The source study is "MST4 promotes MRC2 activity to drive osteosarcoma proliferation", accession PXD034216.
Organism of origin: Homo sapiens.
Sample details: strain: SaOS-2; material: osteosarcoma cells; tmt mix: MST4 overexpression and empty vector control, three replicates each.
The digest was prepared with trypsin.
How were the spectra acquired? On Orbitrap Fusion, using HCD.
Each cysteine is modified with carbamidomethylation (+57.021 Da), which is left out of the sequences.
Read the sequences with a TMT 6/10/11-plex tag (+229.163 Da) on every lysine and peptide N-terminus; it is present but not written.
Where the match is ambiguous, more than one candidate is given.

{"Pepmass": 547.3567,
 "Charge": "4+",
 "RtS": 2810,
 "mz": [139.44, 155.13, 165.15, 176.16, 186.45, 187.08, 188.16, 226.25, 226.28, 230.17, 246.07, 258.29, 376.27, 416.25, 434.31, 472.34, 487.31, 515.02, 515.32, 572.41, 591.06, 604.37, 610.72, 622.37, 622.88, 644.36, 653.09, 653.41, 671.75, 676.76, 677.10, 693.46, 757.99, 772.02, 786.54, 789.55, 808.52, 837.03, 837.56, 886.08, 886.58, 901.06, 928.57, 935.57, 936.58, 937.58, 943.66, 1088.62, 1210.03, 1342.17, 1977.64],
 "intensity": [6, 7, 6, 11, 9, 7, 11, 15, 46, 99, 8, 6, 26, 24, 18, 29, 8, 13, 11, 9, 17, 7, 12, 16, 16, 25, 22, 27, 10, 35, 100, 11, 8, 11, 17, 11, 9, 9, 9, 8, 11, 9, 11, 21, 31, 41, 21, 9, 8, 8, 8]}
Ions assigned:
| m/z | ion |
|---|---|
| 376.27 | y1 +K |
| 943.66 | y4 +PLK |
| 472.34 | y4++ |
| 434.31 | y5+++ +K |
| 772.02 | y7++ +LE |
| 515.02 | y7+++ |
| 886.08 | y9++ +VE |
| 591.06 | y9+++ |
| 416.25 | b1 +W |
| 644.36 | b3 +VE |
| 622.37 | b6++ +LEK |
| 604.37 | b9+++ +PLK |
| 487.31 | a2 |
| 230.17 | intact tag |
| 886.58 | y9++ M+1 |
Interpretation: WVELEKPLKK (prob. 0.99)
Mods: only the fixed ones | Mass error: -1.5 ppm | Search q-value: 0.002 | Species: Homo sapiens | Neutral mass: 2185.398 Da